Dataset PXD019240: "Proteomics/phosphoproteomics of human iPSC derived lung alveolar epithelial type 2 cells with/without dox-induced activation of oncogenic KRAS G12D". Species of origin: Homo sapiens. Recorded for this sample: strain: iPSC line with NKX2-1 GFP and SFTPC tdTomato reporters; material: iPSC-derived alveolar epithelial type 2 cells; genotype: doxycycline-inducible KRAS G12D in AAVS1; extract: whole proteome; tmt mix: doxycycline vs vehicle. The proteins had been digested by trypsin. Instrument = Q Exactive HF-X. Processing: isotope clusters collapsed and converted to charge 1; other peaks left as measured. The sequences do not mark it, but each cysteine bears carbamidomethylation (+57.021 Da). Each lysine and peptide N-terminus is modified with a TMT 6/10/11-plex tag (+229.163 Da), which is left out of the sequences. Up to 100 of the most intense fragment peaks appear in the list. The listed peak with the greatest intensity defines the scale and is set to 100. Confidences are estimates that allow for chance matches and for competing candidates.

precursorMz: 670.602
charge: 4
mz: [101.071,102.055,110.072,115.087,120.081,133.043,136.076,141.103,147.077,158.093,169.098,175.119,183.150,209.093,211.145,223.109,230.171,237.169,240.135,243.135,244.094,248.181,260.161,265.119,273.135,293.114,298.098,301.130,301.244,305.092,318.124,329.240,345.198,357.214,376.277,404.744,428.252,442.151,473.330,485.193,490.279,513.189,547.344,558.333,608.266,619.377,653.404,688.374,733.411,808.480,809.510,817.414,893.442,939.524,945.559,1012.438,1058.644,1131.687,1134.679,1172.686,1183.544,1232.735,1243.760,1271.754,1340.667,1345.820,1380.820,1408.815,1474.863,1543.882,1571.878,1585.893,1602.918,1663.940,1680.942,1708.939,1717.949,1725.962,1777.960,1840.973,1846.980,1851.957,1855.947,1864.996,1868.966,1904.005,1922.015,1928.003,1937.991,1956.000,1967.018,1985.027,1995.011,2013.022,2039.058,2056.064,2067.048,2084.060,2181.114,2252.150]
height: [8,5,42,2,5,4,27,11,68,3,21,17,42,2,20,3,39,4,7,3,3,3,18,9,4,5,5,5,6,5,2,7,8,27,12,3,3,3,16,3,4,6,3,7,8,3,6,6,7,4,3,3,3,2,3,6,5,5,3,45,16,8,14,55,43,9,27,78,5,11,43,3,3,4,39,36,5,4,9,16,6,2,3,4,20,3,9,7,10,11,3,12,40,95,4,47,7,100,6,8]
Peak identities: y1 +Q 147.077, y2 +L 260.161, y3 +P 357.214, y4 +A 428.252, b1 +D 345.198, b4 +GKW 945.559, b5 +L 1058.644, b6 +N 1172.686, b7 +V 1271.754, b8 +H 1408.815, b9 +Y 1571.878, b10 +H 1708.939, b11 +C 1868.966, b12 +S 1956.000, b13 +G 2013.022, b14 +A 2084.060, b15 +P 2181.114, b16 +A 2252.150, y2-NH3 243.135, b11-NH3 1851.957, b12-H2O 1937.991, b13-H2O 1995.011, b14-NH3 2067.048, a7 1243.760, a8 1380.820, a9 1543.882, a10 1680.942, a11 1840.973, a12 1928.003, a13 1985.027, a14 2056.064, internal AP-CO 141.103, internal AP 169.098, internal PL-CO 183.150, internal PL 211.145, internal APA 240.135, internal HY-CO 273.135, internal HC 298.098, internal HY 301.130, internal CSG 305.092, internal HCSG 442.151, imm. Q 101.071, imm. H 110.072, imm. C(cam) 133.043, imm. Y 136.076, intact tag 230.171
Possible identities:
* DGKWLNVHYHCSGAPAAPLQ - 99%
Modified residues: only the fixed ones
Chemical formula: C115[13C]8H185N31[15N]2O32S
Calculated mass: 2678.3793 Da
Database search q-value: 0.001
Neutral mass: 2678.379 Da